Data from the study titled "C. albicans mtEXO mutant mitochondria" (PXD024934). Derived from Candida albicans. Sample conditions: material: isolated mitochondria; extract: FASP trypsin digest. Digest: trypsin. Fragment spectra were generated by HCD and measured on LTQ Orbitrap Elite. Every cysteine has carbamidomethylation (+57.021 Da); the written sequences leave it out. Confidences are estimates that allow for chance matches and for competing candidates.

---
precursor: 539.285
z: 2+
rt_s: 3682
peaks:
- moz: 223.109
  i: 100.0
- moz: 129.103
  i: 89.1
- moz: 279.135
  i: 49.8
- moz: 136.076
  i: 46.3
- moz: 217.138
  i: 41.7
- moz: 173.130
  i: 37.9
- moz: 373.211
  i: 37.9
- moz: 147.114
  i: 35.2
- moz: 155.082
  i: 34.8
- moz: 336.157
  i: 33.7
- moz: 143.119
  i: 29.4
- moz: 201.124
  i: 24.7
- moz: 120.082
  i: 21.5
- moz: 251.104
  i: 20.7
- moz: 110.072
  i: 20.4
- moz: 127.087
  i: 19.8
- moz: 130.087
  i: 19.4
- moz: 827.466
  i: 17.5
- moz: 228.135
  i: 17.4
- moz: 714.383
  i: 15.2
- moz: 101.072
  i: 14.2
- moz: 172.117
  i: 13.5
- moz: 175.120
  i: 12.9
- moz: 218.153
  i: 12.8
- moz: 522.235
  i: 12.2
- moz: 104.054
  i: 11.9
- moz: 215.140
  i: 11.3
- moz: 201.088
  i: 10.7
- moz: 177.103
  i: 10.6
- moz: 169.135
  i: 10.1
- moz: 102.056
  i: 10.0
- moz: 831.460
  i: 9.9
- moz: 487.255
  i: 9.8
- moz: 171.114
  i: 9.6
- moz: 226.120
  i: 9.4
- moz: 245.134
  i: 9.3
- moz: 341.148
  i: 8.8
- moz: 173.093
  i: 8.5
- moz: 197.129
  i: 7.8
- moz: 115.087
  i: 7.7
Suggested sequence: SYLNLNPEK
Probability correct: 0.99
Competing matches: none found
Modifications: none; Calculated mass: 1076.5502 Da; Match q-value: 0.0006; Protein match: DNA-directed RNA polymerase (RPO41, A0A1D8PCA4); Location: 80-88; Species: Candida albicans; Order not shown by the fragments: S1-Y2, N4-L5, P7-E8
Peaks accounted for: a(2) (223.109) | y(1)-H2O (129.103) | Imm-Y (136.076) | y(3) (373.211) | y(1) (147.114) | b(2) (251.104) | y(1)-NH3 (130.087) | y(7) (827.466) | y(6) (714.383) | Imm-E (102.056) | y(4) (487.255) | int. NPE (341.148)